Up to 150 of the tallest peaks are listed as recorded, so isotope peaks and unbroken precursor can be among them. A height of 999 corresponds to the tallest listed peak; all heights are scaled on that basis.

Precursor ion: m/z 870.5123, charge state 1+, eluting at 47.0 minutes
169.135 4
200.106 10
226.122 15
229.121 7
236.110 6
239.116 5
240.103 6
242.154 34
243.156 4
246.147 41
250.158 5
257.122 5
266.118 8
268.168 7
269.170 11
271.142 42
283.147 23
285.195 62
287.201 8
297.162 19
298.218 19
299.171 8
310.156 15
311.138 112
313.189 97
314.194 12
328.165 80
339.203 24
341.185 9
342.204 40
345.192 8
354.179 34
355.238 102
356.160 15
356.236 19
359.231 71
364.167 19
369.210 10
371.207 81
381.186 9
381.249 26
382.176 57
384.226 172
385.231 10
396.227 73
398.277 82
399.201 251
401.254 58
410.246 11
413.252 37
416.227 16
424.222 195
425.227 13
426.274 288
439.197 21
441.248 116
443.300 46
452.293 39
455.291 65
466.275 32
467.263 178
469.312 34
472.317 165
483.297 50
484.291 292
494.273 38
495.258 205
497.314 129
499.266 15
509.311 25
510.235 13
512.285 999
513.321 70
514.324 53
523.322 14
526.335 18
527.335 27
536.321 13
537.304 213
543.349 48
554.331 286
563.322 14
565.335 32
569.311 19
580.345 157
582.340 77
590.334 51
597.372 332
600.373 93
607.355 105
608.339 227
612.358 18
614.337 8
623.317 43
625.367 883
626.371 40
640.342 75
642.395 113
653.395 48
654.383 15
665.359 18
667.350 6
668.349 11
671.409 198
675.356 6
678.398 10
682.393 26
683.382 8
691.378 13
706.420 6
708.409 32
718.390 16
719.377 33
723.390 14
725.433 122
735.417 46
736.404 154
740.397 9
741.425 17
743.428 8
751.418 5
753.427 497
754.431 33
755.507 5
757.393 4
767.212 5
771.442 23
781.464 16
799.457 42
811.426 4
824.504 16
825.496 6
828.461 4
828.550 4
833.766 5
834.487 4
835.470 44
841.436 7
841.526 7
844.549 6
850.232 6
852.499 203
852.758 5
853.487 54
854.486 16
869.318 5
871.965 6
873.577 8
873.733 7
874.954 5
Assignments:
- 512.285: b6
- 625.367: b7
- 753.427: b8
- 597.372: a7
- 484.291: a6
- 426.274: ALLQ internal
- 399.201: b5
- 608.339: b7-17
- 495.258: b6-17
- 852.499: parent-18
- 671.409: y7
- 472.317: y4
- 736.404: b8-17
- 725.433: a8
- 311.138: b4-17
- 607.355: b7-18
- 355.238: LLQ internal
- 313.189: AGAL internal
- 600.373: y6
- 371.207: a5
- 328.165: b4
- 359.231: y3
- 455.291: y4-17
- 382.176: b5-17
- 853.487: parent-17
- 543.349: y5
- 735.417: b8-18
- 271.142: b3
- 799.457: y8
- 246.147: y2
- 626.371: b7 iso1
- 494.273: b6-18
- 242.154: LQ internal
- 754.431: b8 iso1
- 356.236: LLQ internal iso1
- 298.218: ALL internal
- 526.335: y5-17
- 854.486: parent-17 iso1
- 310.156: b4-18
- 654.383: y7-17
- 314.194: AGAL internal iso1
- 200.106: b2
- 381.186: b5-18
- 257.122: QAG internal
- 243.156: LQ internal iso1
Interpretation: AQAGALLQV (0.99)
Mods: none | Molecular formula: C38H67N11O12 | Theoretical neutral mass: 869.4971 Da | Mass error: +9.1 ppm | Explained intensity: 64% | Backbone bonds with an ion: 8 of 8 | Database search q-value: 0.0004 | Species: Homo sapiens

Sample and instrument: Material from Homo sapiens was analysed. The study asks how interferon-alpha changes the HLA class I peptide repertoire presented by pancreatic beta cells, relevant to type 1 diabetes. This dataset holds the validation arm: HLA-I-bound peptides eluted from untreated primary human islet preparations from two non-diabetic donors, each injected twice. Experimental condition: material: pancreatic islets; clinical group: non-diabetic donor; treatment: none (untreated); extract: HLA class I-bound peptides (W6/32 immunoprecipitation). The peptides went into the measurement without being digested by a protease. Note that the instrument was timsTOF SCP.